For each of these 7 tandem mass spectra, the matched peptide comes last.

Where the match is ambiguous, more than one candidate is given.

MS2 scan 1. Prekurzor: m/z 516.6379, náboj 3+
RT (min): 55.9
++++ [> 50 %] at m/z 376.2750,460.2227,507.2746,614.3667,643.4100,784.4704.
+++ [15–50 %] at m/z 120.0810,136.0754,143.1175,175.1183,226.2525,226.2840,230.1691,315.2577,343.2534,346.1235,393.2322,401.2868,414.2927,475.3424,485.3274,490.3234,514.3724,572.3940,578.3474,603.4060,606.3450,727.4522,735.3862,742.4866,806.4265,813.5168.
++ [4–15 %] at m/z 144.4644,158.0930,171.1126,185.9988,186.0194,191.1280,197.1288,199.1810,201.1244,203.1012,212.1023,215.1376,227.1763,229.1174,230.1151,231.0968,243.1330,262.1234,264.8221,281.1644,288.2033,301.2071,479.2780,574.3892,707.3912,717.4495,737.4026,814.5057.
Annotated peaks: b2 507.2746, y5 643.4100, b4 735.3862, whole tag 230.1691, y1 175.1183, b3 606.3450, b5 806.4265, y4 514.3724, immonium Y 136.0754, y7 813.5168, y3 401.2868, b1 393.2322, y10++ 578.3474, y6 742.4866, y2 288.2033, a4 707.3912, a2 479.2780, y1-NH3 158.0930
Possible sequences:
1) [TMT6plex]-YNVEAVELLIR - firm
Calculated monoisotopic mass: 1546.8922 Da
Order not fixed by the main ion series: none

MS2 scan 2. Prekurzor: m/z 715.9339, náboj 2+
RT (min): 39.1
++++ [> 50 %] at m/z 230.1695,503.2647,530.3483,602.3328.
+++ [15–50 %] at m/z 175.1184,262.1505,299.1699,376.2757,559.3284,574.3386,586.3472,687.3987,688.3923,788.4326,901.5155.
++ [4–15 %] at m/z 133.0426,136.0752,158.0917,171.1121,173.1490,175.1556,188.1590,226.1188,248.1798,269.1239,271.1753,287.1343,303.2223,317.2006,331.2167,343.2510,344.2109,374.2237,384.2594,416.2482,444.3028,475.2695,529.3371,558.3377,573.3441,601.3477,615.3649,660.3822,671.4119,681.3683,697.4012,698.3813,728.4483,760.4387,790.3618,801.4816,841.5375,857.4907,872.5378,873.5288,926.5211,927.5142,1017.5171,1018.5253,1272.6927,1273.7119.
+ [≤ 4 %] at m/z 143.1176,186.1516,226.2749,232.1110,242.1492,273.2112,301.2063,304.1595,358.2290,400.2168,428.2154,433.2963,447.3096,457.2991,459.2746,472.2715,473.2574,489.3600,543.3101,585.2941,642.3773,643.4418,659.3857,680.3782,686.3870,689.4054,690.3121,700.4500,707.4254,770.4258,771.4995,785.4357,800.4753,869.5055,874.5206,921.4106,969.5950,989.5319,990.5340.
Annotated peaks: whole tag 230.1695, y3 530.3483, b6 788.4326, y1 376.2757, b3 559.3284, b7 901.5155, b1 331.2167, a6 760.4387, b2 444.3028, a7 873.5288, y7 872.5378, a1 303.2223, b4 660.3822, parent-NH3++ 707.4254, y6 771.4995, b6-H2O 770.4258, y2 433.2963
Possible sequences:
1) [TMT6plex]-TLDTGAIPGK[TMT6plex] - firm
Calculated monoisotopic mass: 1429.8546 Da
Order not fixed by the main ion series: G5-A6

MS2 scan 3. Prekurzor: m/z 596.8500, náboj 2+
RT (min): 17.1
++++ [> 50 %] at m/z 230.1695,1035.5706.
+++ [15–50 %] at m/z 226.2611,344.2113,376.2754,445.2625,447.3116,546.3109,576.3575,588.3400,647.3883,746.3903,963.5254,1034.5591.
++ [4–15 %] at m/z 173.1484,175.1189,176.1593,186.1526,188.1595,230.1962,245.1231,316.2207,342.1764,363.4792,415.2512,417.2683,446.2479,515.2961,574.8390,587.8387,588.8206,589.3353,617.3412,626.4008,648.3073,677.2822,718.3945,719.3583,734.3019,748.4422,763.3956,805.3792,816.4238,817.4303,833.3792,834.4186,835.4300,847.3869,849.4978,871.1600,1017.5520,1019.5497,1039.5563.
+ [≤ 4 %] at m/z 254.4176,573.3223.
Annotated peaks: whole tag 230.1695, y2 447.3116, b5 746.3903, y1 376.2754, b1 344.2113, y4 647.3883, parent-NH3++ 588.3400, b3 546.3109, y3 576.3575, b2 445.2625, y5 748.4422, y6 849.4978, b4 617.3412, b6 817.4303, a2 417.2683, a1 316.2207, parent-H2O++ 587.8387, a5 718.3945
Possible sequences:
1) [TMT6plex]-NTTAEAK[TMT6plex] - firm
Calculated monoisotopic mass: 1191.6865 Da
Order not fixed by the main ion series: none

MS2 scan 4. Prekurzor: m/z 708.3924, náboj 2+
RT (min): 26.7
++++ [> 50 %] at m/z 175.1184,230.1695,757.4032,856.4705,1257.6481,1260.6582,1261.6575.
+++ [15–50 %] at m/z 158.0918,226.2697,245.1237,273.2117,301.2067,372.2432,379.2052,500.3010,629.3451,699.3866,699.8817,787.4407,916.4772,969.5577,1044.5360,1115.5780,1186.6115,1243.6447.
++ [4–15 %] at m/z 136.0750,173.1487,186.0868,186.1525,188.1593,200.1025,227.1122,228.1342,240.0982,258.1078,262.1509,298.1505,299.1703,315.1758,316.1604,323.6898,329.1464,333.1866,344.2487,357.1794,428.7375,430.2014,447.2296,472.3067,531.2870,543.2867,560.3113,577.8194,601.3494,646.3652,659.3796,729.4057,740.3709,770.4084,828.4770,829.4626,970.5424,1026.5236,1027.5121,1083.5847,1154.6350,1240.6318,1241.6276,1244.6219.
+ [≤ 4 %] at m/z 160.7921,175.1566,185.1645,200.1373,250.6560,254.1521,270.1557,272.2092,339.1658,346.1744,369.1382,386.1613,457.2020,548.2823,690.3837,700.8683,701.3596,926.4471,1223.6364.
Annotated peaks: whole tag 230.1695, b5 757.4032, y1 175.1184, b6 856.4705, b1 301.2067, y10 1115.5780, b4 629.3451, a1 273.2117, b2 372.2432, b3 500.3010, y7 787.4407, parent-NH3++ 699.8817, y8 916.4772, y2-NH3 245.1237, y1-NH3 158.0918, b7 969.5577, y9 1044.5360, parent-H2O++ 699.3866, y4-NH3 430.2014, y3 333.1866, a2 344.2487, y5 560.3113, a5 729.4057, y3-NH3 316.1604, y2 262.1509, int QV 228.1342, y3-H2O 315.1758, y4 447.2296, y6 659.3796, a4 601.3494, int QE 258.1078, a6 828.4770, a3 472.3067, y9-NH3 1027.5121, b9 1154.6350, y7-NH3 770.4084, int QE-H2O 240.0982, int AQ 200.1025, int NA 186.0868, b5-NH3 740.3709, int LNA 299.1703, int AQE 329.1464, y5-NH3 543.2867, y9-H2O 1026.5236, int AQEQ 457.2020, int QV-CO 200.1373
Possible sequences:
1) [TMT6plex]-AAQEQVLNASR - firm
Calculated monoisotopic mass: 1414.7731 Da
Order not fixed by the main ion series: none

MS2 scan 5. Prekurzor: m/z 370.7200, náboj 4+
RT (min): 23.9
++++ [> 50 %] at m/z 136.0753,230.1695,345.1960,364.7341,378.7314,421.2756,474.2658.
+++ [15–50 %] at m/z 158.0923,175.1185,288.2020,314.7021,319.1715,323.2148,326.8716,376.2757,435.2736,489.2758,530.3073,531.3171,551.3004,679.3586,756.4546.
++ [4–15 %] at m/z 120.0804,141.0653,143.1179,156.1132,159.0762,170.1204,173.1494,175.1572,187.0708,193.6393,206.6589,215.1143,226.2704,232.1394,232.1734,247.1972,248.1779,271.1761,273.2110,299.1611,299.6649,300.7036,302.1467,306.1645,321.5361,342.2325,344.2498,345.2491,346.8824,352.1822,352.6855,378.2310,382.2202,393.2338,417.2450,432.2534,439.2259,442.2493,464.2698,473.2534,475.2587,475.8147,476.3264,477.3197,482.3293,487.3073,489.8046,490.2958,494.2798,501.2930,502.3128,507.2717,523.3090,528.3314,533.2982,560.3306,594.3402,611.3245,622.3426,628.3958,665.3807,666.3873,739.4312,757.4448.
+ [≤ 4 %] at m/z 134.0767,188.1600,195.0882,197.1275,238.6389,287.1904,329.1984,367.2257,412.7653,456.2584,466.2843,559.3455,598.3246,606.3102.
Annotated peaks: whole tag 230.1695, y4 474.2658, b4++ 378.7314, y2 288.2020, y1 175.1185, b3++ 314.7021, y1-NH3 158.0923, b5++ 435.2736, b4 756.4546, y5 611.3245, y2-NH3 271.1761, y5++ 306.1645, y3 417.2450, b3 628.3958, b1++ 193.6393, b4-NH3 739.4312, b2-NH3 482.3293, b7-H2O++ 523.3090, y4-H2O 456.2584
Possible sequences:
1) [TMT6plex]-RLEQLHGELR - firm
Calculated monoisotopic mass: 1478.8520 Da
Order not fixed by the main ion series: L2-E3

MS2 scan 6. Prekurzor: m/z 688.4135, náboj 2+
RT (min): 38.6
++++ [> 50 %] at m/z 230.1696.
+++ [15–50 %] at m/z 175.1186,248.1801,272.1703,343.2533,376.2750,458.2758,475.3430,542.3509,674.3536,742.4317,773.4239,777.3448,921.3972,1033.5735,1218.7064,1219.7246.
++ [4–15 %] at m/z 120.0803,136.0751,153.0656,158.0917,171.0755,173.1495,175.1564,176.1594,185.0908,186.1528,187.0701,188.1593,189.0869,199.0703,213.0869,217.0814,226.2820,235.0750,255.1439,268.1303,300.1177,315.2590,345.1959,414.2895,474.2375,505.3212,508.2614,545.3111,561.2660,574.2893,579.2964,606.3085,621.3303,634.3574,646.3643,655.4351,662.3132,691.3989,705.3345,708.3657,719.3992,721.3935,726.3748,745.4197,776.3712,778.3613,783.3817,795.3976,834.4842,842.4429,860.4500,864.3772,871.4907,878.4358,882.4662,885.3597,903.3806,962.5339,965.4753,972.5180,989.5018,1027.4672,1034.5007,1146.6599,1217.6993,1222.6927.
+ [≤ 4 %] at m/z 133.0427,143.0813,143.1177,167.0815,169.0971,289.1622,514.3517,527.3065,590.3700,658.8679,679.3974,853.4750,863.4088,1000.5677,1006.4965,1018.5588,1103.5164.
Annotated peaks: whole tag 230.1696, y1 376.2750, b1 343.2533, b3 542.3509, y7 1033.5735, y4 721.3935, b2 414.2895, y2 505.3212, a1 315.2590, y5 834.4842, b4 655.4351, y6 962.5339, y3 634.3574, a3 514.3517, parent-H2O++ 679.3974, b7 1000.5677
Possible sequences:
1) [TMT6plex]-LAQLSEEK[TMT6plex] - firm
Calculated monoisotopic mass: 1374.8124 Da
Order not fixed by the main ion series: none

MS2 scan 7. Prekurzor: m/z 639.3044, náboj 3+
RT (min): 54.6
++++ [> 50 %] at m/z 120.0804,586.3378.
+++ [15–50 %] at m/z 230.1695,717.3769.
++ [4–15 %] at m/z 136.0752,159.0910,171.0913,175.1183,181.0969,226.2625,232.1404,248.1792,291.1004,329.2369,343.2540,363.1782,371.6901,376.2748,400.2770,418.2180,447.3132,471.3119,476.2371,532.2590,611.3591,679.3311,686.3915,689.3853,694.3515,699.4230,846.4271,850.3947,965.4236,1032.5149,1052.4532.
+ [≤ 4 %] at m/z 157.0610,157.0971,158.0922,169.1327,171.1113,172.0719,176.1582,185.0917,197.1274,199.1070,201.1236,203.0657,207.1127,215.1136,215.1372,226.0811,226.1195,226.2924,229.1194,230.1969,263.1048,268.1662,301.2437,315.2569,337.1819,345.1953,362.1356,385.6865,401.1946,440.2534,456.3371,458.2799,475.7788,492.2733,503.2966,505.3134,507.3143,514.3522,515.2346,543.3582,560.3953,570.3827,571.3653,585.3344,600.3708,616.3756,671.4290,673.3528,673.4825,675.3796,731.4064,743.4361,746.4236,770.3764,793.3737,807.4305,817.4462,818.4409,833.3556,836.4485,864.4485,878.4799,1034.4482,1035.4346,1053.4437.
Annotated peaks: immonium F 120.0804, b4 586.3378, whole tag 230.1695, b5 717.3769, y1 175.1183, y7 850.3947, immonium W 159.0910, y9 1052.4532, b1 329.2369, y4 532.2590, y2 232.1404, b3 471.3119, b2 400.2770, y5 679.3311, y8 965.4236, a5 689.3853, b6-H2O 846.4271, y3 418.2180, y1-NH3 158.0922, y4-NH3 515.2346, y9-NH3 1035.4346, int SD 203.0657, b6 864.4485, y6 793.3737, y3-NH3 401.1946, a6 836.4485, y2-NH3 215.1136, int GN 172.0719, a1 301.2437, y9-H2O 1034.4482, y7-NH3 833.3556
Possible sequences:
1) [TMT6plex]-VAADMFSDGNFNWGR - firm
Calculated monoisotopic mass: 1914.8886 Da
Order not fixed by the main ion series: none

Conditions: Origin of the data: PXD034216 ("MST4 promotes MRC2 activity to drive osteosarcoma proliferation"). Sample organism: Homo sapiens. Recorded for this sample: strain: SaOS-2; material: osteosarcoma cells; tmt mix: MST4 overexpression and empty vector control, three replicates each. Digestion enzyme: trypsin. Data were collected with HCD fragmentation on Orbitrap Fusion.